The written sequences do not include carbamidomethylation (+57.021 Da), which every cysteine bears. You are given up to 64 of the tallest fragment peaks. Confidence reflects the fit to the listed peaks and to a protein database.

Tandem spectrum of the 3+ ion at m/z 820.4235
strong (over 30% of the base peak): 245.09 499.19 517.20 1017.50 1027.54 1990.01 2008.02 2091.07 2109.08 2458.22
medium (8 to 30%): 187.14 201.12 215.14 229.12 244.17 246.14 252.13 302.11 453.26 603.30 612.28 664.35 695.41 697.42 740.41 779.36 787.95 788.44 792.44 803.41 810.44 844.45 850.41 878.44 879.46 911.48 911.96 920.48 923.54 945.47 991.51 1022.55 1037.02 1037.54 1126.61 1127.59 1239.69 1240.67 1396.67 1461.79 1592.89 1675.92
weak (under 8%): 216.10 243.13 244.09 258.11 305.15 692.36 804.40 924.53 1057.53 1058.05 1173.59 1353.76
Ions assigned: none
Top hit: no reliable match
Neutral mass: 2458.249 Da

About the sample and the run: The sample was taken from Sordaria macrospora. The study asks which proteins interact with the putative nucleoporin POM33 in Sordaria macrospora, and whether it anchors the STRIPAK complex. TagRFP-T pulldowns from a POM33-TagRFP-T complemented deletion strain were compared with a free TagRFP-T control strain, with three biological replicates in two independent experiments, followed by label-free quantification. Experimental condition: material: mycelium; medium: biomalt maize medium (BMM), liquid; time: 3 days growth; extract: anti-TagRFP-T pulldown, in-gel tryptic digest. Digestion protease: trypsin. Instrument: Q Exactive HF. Charge deconvolution was applied to those fragments whose charge was readable.